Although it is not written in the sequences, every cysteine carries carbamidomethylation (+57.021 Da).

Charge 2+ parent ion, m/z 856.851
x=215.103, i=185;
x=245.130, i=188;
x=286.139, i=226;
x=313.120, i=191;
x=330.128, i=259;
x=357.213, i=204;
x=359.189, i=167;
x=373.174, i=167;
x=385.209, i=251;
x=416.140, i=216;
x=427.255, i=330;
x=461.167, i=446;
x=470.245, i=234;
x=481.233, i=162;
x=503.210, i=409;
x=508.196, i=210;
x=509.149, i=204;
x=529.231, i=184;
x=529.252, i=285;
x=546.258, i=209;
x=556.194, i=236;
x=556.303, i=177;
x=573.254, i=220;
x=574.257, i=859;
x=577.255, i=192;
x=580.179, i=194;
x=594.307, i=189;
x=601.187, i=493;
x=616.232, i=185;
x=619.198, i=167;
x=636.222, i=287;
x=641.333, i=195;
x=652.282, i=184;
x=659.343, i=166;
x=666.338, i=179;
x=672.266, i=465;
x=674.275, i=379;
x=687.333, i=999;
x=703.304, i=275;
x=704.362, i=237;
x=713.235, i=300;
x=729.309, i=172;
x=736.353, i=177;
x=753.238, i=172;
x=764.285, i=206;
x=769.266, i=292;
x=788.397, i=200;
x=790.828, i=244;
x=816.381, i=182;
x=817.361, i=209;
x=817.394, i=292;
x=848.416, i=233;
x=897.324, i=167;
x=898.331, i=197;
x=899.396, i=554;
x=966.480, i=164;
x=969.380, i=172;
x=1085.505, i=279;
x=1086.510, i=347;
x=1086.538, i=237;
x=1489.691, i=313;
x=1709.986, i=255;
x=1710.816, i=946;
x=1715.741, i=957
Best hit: LMEEALEQGDADNYD
Certainty: probable, 90%
Mods: none | Chemical formula: C70H105N17O31S | Calculated mass: 1711.6883 Da | Bond coverage: 6 of 14 | Protein match: dTTP/UTP pyrophosphatase (SPAC3G6.03c, O14141) | Position in protein: 227-241 | Protein's organism: Schizosaccharomyces pombe
Assigned peaks:
x=215.103, i=185, id=n/a;
x=245.130, i=188, id=b2;
x=286.139, i=226, id=n/a;
x=313.120, i=191, id=n/a;
x=330.128, i=259, id=n/a;
x=357.213, i=204, id=n/a;
x=359.189, i=167, id=n/a;
x=373.174, i=167, id=n/a;
x=385.209, i=251, id=n/a;
x=416.140, i=216, id=n/a;
x=427.255, i=330, id=n/a;
x=461.167, i=446, id=n/a;
x=470.245, i=234, id=n/a;
x=481.233, i=162, id=n/a;
x=503.210, i=409, id=b4;
x=508.196, i=210, id=n/a;
x=509.149, i=204, id=y4-NH3;
x=529.231, i=184, id=n/a;
x=529.252, i=285, id=n/a;
x=546.258, i=209, id=a5;
x=556.194, i=236, id=n/a;
x=556.303, i=177, id=n/a;
x=573.254, i=220, id=n/a;
x=574.257, i=859, id=b5;
x=577.255, i=192, id=n/a;
x=580.179, i=194, id=y5-NH3;
x=594.307, i=189, id=n/a;
x=601.187, i=493, id=n/a;
x=616.232, i=185, id=n/a;
x=619.198, i=167, id=n/a;
x=636.222, i=287, id=n/a;
x=641.333, i=195, id=n/a;
x=652.282, i=184, id=n/a;
x=659.343, i=166, id=a6;
x=666.338, i=179, id=n/a;
x=672.266, i=465, id=n/a;
x=674.275, i=379, id=n/a;
x=687.333, i=999, id=b6;
x=703.304, i=275, id=n/a;
x=704.362, i=237, id=n/a;
x=713.235, i=300, id=n/a;
x=729.309, i=172, id=n/a;
x=736.353, i=177, id=n/a;
x=753.238, i=172, id=n/a;
x=764.285, i=206, id=n/a;
x=769.266, i=292, id=y7;
x=788.397, i=200, id=n/a;
x=790.828, i=244, id=n/a;
x=816.381, i=182, id=b7;
x=817.361, i=209, id=n/a;
x=817.394, i=292, id=n/a;
x=848.416, i=233, id=n/a;
x=897.324, i=167, id=y8;
x=898.331, i=197, id=n/a;
x=899.396, i=554, id=n/a;
x=966.480, i=164, id=n/a;
x=969.380, i=172, id=n/a;
x=1085.505, i=279, id=n/a;
x=1086.510, i=347, id=n/a;
x=1086.538, i=237, id=n/a;
x=1489.691, i=313, id=n/a;
x=1709.986, i=255, id=n/a;
x=1710.816, i=946, id=n/a;
x=1715.741, i=957, id=n/a

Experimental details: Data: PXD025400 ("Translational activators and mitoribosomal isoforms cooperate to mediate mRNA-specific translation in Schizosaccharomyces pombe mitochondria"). The sample was sourced from Schizosaccharomyces pombe 927. The sample: material: mitochondria; extract: anti-cMyc immunoprecipitate. Digestion of the proteins employed trypsin. Acquisition instrument: timsTOF Pro.